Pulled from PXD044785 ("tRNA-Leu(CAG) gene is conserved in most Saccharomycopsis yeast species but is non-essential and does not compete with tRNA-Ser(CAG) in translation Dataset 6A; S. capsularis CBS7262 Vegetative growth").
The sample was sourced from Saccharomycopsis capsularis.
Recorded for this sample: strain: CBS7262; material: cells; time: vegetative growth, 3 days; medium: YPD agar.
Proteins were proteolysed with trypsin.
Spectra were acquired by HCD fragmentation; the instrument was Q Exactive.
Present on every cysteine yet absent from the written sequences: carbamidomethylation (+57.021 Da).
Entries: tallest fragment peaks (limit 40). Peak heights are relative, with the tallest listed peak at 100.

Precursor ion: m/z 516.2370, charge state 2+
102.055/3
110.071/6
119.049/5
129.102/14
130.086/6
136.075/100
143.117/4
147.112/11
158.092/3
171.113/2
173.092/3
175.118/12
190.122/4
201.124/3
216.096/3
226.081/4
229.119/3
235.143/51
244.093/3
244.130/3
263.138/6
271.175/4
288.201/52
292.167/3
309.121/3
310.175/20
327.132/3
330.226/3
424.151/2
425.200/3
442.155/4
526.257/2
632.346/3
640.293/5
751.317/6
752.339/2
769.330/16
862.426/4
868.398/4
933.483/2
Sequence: VYENTDYK - 98%
PTMs: none; Molecular formula: C46H66N10O17; Precursor error: -1.3 ppm; Bonds covered: 5 of 7; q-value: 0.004; Measured neutral mass: 1030.459 Da
Annotation: immonium E (102.055) | y1-H2O (129.102) | y1-NH3 (130.086) | immonium Y (136.075) | y1 (147.112) | internal NT (216.096) | internal EN-H2O (226.081) | a2 (235.143) | internal EN (244.093) | b2 (263.138) | y2 (310.175) | y3 (425.200) | y5 (640.293) | y6-H2O (751.317) | y6 (769.330)